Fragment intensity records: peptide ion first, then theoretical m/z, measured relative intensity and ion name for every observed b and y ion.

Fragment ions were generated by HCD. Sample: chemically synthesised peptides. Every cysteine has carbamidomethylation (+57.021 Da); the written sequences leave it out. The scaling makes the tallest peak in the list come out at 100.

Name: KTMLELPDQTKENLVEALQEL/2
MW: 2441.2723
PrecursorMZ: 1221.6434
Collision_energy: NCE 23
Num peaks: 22
389.203 11 y_3
474.274 6 b_4
502.287 7 y_4
573.324 9 y_5
603.317 16 b_5
702.367 14 y_6
716.401 51 b_6
801.435 5 y_7
870.964 3 b_15++
928.481 13 b_8
935.485 12 b_16++
971.004 26 b_17++
1027.546 50 b_18++
1056.539 4 b_9
1091.575 75 b_19++
1107.072 4 y_19++
1156.096 100 b_20++
1157.587 8 b_10
1157.596 8 y_20++
1157.605 8 y_10
1285.682 3 b_11
1285.700 3 y_11

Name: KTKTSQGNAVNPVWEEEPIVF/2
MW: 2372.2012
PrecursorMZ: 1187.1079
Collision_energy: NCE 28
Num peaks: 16
166.086 7 y_1
265.155 32 y_2
475.292 100 y_4
604.334 12 y_5
756.402 12 b_14++
820.923 18 b_15++
845.448 9 b_8
885.444 33 b_16++
916.485 9 b_9
949.966 87 b_17++
998.492 40 b_18++
1015.553 51 b_10
1055.034 65 b_19++
1104.568 80 b_20++
1129.596 67 b_11
1325.717 26 b_13

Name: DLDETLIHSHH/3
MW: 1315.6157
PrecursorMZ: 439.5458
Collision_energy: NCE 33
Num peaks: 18
156.077 100 y_1
229.118 21 b_2
259.117 9 y_4++
293.136 13 y_2
315.659 9 y_5++
344.145 9 b_3
372.201 8 y_6++
380.168 29 y_3
422.725 18 y_7++
469.235 3 b_8++
487.246 8 y_8++
512.751 1 b_9++
517.227 35 y_4
544.760 24 y_9++
630.311 20 y_5
743.395 8 y_6
800.404 1 b_7
844.442 7 y_7

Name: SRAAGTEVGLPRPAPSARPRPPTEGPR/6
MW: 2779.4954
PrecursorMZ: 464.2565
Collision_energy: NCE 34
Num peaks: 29
158.092 7 b_3++
165.100 2 y_3++
175.119 35 y_1
193.611 2 b_4++
244.140 18 b_2
272.172 5 y_2
272.646 5 b_6++
315.178 32 b_3
328.672 9 y_6++
329.193 22 y_3
377.198 13 y_7++
386.215 33 b_4
388.220 3 y_10+++
411.899 3 y_11+++
443.236 80 b_5
473.260 10 y_13+++
503.775 100 y_9++
529.290 51 y_15+++
544.284 28 b_6
559.283 7 y_5
581.324 9 y_16+++
613.675 10 y_17+++
651.369 6 y_18+++
656.336 18 y_6
670.377 15 y_19+++
673.326 32 b_7
746.414 4 y_21+++
753.389 7 y_7
793.432 8 y_15++

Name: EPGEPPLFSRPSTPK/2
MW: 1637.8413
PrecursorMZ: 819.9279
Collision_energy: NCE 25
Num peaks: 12
244.166 8 y_2
413.167 8 b_4
529.298 2 y_5
613.848 100 y_11++
706.880 7 y_13++
720.356 2 b_7
755.407 30 y_14++
772.431 4 y_7
919.500 4 y_8
1129.636 8 y_10
1226.689 37 y_11
1395.690 3 b_13

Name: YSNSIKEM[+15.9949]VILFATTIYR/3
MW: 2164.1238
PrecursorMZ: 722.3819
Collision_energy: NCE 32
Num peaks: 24
175.119 19 y_1
251.103 9 b_2
338.182 10 y_2
451.266 9 y_3
452.178 3 b_4
485.221 22 b_8++
534.755 12 b_9++
552.314 24 y_4
565.262 7 b_5
591.297 3 b_10++
647.839 7 b_11++
653.362 45 y_5
724.399 60 y_6
800.942 4 y_13++
871.467 100 y_7
901.000 3 y_15++
958.021 9 y_16++
969.435 11 b_8
984.551 72 y_8
1001.538 5 y_17++
1068.503 36 b_9
1097.635 11 y_9
1181.587 16 b_10
1294.671 4 b_11

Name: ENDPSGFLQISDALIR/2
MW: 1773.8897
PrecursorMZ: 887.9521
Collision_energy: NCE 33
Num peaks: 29
175.119 34 y_1
244.093 7 b_2
288.203 17 y_2
359.120 15 b_3
401.287 14 y_3
456.173 1 b_4
458.267 1 y_8++
472.324 58 y_4
514.809 1 y_9++
543.205 2 b_5
587.351 19 y_5
588.343 3 y_10++
600.226 4 b_6
660.370 1 y_12++
674.383 100 y_6
708.896 67 y_13++
747.294 17 b_7
766.409 4 y_14++
787.467 78 y_7
860.378 7 b_8
915.526 91 y_8
988.437 3 b_9
1028.610 93 y_9
1101.521 2 b_10
1175.678 27 y_10
1232.700 42 y_11
1319.732 25 y_12
1416.785 40 y_13
1531.812 5 y_14

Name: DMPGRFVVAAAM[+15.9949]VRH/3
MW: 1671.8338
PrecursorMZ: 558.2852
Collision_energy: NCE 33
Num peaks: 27
156.077 76 y_1
247.075 11 b_2
312.178 5 y_2
315.163 11 y_5++
350.682 9 y_6++
386.200 10 y_7++
402.197 3 b_7++
411.246 9 y_3
435.734 2 y_8++
451.731 3 b_8++
487.250 6 b_9++
558.282 33 y_4
558.287 33 b_11++
558.803 13 y_10++
629.319 19 y_5
636.853 3 y_11++
665.364 8 y_12++
700.356 23 y_6
704.318 7 b_6
713.890 100 y_13++
759.389 7 b_14++
771.393 24 y_7
803.387 21 b_7
870.461 7 y_8
902.455 10 b_8
973.492 8 b_9
1044.530 4 b_10

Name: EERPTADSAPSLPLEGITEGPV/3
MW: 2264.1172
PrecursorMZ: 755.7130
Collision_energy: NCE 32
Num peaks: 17
215.139 100 y_2
272.160 37 y_3
401.203 5 y_4
415.194 8 b_3
502.251 6 y_5
512.246 7 b_4
627.802 4 b_12++
676.328 6 b_13++
797.391 10 b_15++
799.358 4 b_7
825.902 5 b_16++
886.390 5 b_8
957.427 33 b_9
1011.536 12 y_10
1141.512 7 b_11
1254.596 29 b_12
1464.733 6 b_14